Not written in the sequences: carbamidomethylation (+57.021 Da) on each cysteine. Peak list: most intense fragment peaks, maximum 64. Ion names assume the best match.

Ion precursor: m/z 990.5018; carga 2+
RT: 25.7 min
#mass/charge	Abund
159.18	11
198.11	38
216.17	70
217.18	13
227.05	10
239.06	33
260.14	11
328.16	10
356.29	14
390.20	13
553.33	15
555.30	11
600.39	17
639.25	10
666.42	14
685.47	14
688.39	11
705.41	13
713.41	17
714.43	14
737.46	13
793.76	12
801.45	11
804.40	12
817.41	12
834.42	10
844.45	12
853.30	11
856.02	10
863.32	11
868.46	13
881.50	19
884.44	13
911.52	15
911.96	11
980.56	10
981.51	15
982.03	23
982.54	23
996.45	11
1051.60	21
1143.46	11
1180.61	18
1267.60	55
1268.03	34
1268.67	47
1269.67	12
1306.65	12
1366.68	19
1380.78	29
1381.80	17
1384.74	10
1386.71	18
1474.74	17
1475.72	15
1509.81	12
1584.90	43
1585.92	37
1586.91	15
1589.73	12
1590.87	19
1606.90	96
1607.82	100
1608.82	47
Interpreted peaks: y3 +NEK (390.20), y4 +Y (553.33), y5 +L (666.42), y7 +NT (881.50), y8 +V (980.56), y9 +A (1051.60), y10 +E (1180.61), y11 +S (1267.60), y12 +I (1380.78), y13 +E (1509.81), y14 +P (1606.90), b2 +SA (159.18), b6 (600.39), b7 +I (713.41), b15 (1590.87), b4-H2O (356.29), b10-H2O (982.54), a7 (685.47), b9-H2O or y16(2+) (911.52), prec-H2O(2+) (981.51), y12+i (1381.80), y14+i (1607.82)
Rank 1: SASKPEISEAVNTLYNEK
Reliability: 0.99
Modified residues: none | Molecular formula: C85H138N22O32 | Theoretical neutral mass: 1978.9848 Da | Precursor error: +2.2 ppm | Intensity explained: 42% | Cleavages seen: 12 of 17 | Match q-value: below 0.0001 | Order not fixed by the main ion series: S1-A2, S3-K4, N12-T13, N16-K18

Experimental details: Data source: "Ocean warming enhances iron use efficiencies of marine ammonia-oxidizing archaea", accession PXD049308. Organism: Nitrosopumilus maritimus SCM1. Sample conditions: strain: SCM1; material: whole cells; medium: trace metal clean medium with 1 mM ammonia. The proteins underwent trypsin digestion. Mass spectrometer: Orbitrap Fusion. Fragment m/z values are accurate only to about 0.5.